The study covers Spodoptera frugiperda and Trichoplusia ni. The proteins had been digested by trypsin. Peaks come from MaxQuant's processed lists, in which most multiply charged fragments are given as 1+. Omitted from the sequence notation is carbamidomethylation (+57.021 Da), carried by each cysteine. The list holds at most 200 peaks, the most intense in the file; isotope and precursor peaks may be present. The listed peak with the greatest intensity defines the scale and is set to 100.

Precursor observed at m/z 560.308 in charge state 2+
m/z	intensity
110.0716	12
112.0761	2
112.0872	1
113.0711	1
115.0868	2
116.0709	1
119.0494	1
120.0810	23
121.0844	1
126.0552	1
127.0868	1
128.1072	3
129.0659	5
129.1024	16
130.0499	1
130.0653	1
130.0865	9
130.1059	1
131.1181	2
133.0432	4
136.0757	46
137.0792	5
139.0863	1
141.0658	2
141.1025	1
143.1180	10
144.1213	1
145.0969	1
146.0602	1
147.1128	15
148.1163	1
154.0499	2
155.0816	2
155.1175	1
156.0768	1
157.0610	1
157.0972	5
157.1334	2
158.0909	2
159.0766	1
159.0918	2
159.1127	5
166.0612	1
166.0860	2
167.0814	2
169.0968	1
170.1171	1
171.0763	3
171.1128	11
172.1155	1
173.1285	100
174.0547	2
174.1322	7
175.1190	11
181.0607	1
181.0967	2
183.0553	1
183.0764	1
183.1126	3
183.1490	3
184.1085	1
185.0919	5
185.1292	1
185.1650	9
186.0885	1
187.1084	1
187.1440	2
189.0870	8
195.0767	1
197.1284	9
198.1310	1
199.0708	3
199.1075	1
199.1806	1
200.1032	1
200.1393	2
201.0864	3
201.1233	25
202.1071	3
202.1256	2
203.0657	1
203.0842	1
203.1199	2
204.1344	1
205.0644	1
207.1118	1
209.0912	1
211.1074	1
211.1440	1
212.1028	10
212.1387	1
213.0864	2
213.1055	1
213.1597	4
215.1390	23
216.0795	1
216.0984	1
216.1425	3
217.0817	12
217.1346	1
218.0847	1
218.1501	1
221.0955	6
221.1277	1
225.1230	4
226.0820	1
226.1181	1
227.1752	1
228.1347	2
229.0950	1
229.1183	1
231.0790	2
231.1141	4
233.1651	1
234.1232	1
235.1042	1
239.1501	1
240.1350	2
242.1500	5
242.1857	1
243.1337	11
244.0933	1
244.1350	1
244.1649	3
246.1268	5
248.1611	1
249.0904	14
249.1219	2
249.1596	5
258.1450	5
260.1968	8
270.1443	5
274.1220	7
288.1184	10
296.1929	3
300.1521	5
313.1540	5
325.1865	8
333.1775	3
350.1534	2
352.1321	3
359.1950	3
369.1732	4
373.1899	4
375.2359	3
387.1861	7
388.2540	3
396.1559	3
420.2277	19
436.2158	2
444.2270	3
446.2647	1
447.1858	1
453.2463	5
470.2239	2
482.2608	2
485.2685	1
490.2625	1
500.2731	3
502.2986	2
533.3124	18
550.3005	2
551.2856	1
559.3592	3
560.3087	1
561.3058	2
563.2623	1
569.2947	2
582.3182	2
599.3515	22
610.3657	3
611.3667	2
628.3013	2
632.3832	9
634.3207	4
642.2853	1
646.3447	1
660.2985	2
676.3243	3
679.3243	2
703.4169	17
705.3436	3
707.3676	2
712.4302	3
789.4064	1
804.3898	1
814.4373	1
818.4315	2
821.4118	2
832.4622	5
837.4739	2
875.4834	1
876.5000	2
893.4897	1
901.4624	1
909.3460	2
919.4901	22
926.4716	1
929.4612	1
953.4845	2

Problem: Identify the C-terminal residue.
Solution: The residue is lysine (K).

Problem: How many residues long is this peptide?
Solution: A total of 10 residues.

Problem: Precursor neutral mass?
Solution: Neutral mass: 1118.601 Da; formula: (m/z − 1.00728) × 2.

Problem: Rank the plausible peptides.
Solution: SLSEAVLCLK
Reliability: 99%
Could also be: n/a

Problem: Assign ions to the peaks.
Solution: y1-H2O at 129.1024 | y1-NH3 at 130.0865 | immonium C(cam) at 133.0432 | y1 at 147.1128 | y1 iso1 at 148.1163 | a2 at 173.1285 | a2 iso1 at 174.1322 | b2-H2O at 183.1126 | b2 at 201.1233 | b2 iso1 at 202.1256 | y2-H2O at 242.1857 | y2 at 260.1968 | b3-H2O at 270.1443 | SEA internal at 288.1184 | VLC internal at 373.1899 | SEAV internal at 387.1861 | y3 at 420.2277 | AVLC internal at 444.2270 | b5-H2O at 470.2239 | y4 at 533.3124 | p++ at 560.3087 | b6-H2O at 569.2947 | y5 at 632.3832 | y6 at 703.4169 | y7 at 832.4622 | y8 at 919.4901

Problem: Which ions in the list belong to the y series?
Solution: y1, y2, y3, y4, y5, y6, y7 and y8.